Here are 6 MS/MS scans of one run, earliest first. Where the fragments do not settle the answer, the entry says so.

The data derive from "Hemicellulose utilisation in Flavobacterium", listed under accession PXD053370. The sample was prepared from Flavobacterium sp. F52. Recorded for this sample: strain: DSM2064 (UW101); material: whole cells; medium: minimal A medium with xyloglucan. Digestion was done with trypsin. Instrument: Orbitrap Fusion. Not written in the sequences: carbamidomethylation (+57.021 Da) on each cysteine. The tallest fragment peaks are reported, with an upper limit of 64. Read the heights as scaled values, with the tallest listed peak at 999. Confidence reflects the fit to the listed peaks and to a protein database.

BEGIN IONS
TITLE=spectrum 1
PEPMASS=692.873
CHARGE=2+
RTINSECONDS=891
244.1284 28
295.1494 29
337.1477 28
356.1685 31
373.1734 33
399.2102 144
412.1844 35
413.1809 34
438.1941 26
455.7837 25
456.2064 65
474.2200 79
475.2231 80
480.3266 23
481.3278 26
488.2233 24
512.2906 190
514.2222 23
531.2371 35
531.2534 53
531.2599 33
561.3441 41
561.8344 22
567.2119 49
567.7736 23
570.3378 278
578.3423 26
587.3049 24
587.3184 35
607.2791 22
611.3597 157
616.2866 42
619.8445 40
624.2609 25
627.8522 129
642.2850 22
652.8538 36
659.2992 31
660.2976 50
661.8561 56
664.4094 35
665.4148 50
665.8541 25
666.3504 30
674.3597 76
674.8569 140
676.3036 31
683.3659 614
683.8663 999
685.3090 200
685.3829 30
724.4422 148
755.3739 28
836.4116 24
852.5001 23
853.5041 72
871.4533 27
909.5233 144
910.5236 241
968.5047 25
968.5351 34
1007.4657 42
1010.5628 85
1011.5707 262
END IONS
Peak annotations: none made
Best candidate: no reliable match
Seems to contain ions of: EDKTGQLVLSHR [z=2] - b3 373.1734, y3 399.2102, b4 474.2200, y4 512.2906, b5 531.2371, y5 611.3597, b6 659.2992, y6 724.4422, y7 852.5001, b8 871.4533, y8 909.5233

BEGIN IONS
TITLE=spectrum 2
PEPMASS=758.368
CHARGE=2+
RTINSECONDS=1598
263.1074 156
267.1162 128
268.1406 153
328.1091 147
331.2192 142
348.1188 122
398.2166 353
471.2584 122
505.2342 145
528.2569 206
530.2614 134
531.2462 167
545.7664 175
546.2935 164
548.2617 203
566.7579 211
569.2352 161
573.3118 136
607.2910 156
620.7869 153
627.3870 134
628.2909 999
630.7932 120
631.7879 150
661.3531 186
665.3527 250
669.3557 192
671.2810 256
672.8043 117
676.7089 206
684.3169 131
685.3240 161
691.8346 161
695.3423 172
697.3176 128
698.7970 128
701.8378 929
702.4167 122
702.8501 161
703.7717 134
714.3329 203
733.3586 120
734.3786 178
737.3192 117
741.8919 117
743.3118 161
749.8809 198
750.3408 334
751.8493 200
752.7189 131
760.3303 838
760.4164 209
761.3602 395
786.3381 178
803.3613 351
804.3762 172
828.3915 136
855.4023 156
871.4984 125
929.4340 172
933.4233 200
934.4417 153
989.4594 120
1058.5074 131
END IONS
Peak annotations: none made
Best candidate: unassigned

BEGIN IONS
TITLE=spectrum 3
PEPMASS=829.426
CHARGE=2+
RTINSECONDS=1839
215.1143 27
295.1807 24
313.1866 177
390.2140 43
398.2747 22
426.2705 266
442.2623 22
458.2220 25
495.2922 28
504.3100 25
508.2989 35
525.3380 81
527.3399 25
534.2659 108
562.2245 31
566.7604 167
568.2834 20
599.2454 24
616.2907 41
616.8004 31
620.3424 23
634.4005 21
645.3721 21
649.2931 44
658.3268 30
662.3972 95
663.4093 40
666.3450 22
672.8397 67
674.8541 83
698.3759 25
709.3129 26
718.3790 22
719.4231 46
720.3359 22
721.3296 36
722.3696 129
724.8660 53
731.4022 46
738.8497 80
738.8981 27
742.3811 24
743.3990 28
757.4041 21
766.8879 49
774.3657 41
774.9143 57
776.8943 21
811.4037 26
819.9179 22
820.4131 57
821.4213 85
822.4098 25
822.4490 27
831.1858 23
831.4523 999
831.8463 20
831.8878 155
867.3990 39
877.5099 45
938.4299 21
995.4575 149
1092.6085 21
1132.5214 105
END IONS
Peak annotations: none made
Best candidate: unidentified
Seems to contain ions of: NVVLVHGAFADGSGWK [z=2] - b3 313.1866, y3 390.2140, b4 426.2705, b5 525.3380, y5 534.2659, y6 649.2931, b6 662.3972, b7 719.4231, y7 720.3359, y8 867.3990, y10 995.4575, y11 1132.5214

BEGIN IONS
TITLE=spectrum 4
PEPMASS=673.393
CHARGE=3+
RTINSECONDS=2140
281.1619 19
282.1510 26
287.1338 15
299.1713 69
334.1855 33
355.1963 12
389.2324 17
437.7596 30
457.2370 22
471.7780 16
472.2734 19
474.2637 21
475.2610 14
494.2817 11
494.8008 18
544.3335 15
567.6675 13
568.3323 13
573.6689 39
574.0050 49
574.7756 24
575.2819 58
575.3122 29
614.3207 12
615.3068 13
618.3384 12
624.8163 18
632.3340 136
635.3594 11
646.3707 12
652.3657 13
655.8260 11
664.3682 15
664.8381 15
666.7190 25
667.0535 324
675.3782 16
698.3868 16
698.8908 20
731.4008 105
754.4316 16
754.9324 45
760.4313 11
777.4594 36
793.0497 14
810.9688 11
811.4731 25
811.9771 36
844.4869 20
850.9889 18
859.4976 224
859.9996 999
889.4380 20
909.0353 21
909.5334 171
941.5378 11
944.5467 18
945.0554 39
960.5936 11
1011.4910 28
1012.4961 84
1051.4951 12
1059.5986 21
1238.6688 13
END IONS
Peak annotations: none made
Best candidate: no peptide assigned
Seems to contain ions of: QAVPLIRPEAPIVGTGLER [z=3] - b3 299.1713, y4 474.2637, y5 575.3122, y6 632.3340, y7 731.4008, y8 844.4869, y9 941.5378, y12 1238.6688

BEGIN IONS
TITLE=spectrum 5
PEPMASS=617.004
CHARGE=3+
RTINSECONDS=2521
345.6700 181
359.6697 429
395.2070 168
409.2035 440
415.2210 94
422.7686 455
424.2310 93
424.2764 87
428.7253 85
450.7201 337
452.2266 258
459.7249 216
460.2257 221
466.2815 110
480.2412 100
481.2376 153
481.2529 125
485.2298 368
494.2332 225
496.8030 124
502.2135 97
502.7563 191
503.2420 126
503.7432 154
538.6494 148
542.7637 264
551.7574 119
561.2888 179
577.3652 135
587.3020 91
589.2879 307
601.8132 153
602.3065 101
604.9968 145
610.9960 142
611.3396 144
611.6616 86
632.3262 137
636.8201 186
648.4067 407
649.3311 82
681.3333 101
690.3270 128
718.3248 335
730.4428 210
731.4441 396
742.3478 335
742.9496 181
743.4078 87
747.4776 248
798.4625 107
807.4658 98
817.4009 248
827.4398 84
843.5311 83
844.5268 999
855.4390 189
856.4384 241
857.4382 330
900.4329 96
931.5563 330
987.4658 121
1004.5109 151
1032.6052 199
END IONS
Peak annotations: none made
Best candidate: not identified

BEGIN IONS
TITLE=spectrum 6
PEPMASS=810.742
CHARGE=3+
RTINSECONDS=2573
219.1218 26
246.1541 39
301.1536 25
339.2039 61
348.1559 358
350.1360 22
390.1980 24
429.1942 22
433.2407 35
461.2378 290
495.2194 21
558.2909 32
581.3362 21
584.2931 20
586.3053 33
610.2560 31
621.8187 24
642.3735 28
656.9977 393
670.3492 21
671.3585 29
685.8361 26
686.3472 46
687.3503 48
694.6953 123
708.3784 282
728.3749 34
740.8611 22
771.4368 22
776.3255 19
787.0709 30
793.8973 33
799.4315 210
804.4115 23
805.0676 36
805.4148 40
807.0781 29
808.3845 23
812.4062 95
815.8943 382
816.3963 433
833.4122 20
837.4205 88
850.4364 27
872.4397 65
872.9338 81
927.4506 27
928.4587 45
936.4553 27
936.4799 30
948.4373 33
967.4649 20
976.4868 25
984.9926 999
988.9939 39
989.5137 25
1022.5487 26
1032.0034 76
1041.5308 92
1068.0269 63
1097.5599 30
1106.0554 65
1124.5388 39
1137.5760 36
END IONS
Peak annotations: none made
Best candidate: unidentified
Seems to contain ions of: AFELPQLPYAYDALEPHIDAR [z=3] - y2 246.1541, b3 348.1559, b4 461.2378, b5 558.2909, b6 686.3472, y6 708.3784, b7 799.4315, y7 837.4205